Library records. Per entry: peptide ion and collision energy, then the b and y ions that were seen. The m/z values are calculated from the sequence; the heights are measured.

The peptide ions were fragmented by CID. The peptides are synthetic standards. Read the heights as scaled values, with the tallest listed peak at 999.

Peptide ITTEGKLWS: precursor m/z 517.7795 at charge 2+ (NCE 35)
  215.14=330 b2
  292.13=120 y2
  316.19=30 b3
  360.19=10 y6++
  405.21=30 y3
  410.71=300 y7++
  445.23=160 b4
  461.24=50 y8++
  465.26=509 b8++
  502.25=50 b5
  533.31=30 y4
  590.33=320 y5
  630.35=60 b6
  719.37=150 y6
  743.43=210 b7
  820.42=999 y7
  921.47=90 y8
  929.51=240 b8

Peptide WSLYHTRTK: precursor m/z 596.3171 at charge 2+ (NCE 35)
  248.16=65 y2
  274.12=109 b2
  321.69=141 y5++
  344.17=22 b5++
  387.20=152 b3
  394.69=33 b6++
  403.22=141 y6++
  404.26=217 y3
  459.76=706 y7++
  472.74=195 b7++
  503.28=554 y8++
  505.31=608 y4
  523.26=727 b8++
  550.27=195 b4
  642.37=999 y5
  687.32=304 b5
  788.37=152 b6
  805.43=739 y6
  918.52=326 y7
  944.47=163 b7
  1005.55=98 y8
  1045.52=163 b8

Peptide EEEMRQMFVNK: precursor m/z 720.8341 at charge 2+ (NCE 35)
  261.16=347 y2
  319.67=20 y5++
  360.22=224 y3
  383.70=20 y6++
  388.14=41 b3
  461.75=82 y7++
  507.29=184 y4
  519.18=20 b4
  527.27=408 y8++
  590.76=20 b9++
  591.79=245 y9++
  638.33=122 y5
  647.78=102 b10++
  656.31=714 y10++
  675.28=163 b5
  766.39=82 y6
  803.34=143 b6
  922.49=102 y7
  934.38=224 b7
  1053.53=102 y8
  1081.44=408 b8
  1180.51=999 b9
  1182.58=20 y9
  1294.56=306 b10
  1311.62=41 y10

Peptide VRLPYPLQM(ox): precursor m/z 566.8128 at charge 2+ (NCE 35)
  166.05=30 y1
  256.18=50 b2
  294.11=70 y2
  369.26=110 b3
  407.20=10 y3
  420.26=20 b7++
  466.31=10 b4
  484.29=100 b8++
  504.25=929 y4
  629.38=999 b5
  667.31=20 y5
  726.43=20 b6
  764.36=100 y6
  839.51=200 b7
  877.45=80 y7
  967.57=240 b8

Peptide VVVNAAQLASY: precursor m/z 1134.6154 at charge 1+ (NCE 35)
  483.29=40 b5
  554.33=70 b6
  581.29=60 y5
  652.33=30 y6
  682.39=180 b7
  723.37=30 y7
  795.47=529 b8
  837.41=110 y8
  866.51=999 b9
  936.48=290 y9
  953.54=719 b10
  1035.55=10 y10

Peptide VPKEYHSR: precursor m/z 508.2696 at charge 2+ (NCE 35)
  175.12=30 y1
  197.13=30 b2
  262.15=20 y2
  325.22=30 b3
  399.21=60 y3
  410.21=559 y6++
  421.21=20 b7++
  454.27=50 b4
  458.74=999 y7++
  562.27=110 y4
  617.33=20 b5
  691.32=180 y5
  754.39=30 b6
  819.41=130 y6
  841.42=20 b7
  916.46=30 y7

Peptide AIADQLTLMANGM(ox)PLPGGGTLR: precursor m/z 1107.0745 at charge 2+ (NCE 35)
  389.25=10 y3
  446.27=20 y4
  499.25=20 b5
  503.29=40 y5
  560.32=20 y6
  612.34=30 b6
  657.37=999 y7
  713.38=50 b7
  770.45=20 y8
  826.47=130 b8
  867.50=849 y9
  921.98=40 y18++
  957.51=160 b9
  979.50=10 y19++
  1014.54=120 y10
  1028.54=120 b10
  1071.56=260 y11
  1142.59=50 b11
  1185.60=300 y12
  1199.61=70 b12
  1256.64=330 y13
  1346.64=270 b13
  1387.68=270 y14
  1500.77=90 y15
  1556.78=320 b15
  1601.81=80 y16
  1710.86=20 b17
  1714.90=20 y17
  1767.88=10 b18

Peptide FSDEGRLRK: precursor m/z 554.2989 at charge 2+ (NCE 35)
  235.11=26 b2
  315.21=845 y5++
  350.13=51 b3
  379.74=999 y6++
  416.30=102 y3
  437.25=154 y7++
  479.18=154 b4
  480.76=179 y8++
  481.25=768 b8++
  536.20=871 b5
  572.40=51 y4
  692.30=77 b6
  758.46=77 y6
  805.38=51 b7
  873.49=51 y7
  960.52=51 y8
  961.48=77 b8

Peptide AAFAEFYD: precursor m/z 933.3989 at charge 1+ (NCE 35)
  290.15=10 b3
  361.19=20 b4
  444.18=20 y3
  490.23=130 b5
  573.22=30 y4
  637.30=559 b6
  644.26=40 y5
  791.32=100 y6
  800.36=999 b7
  862.36=10 y7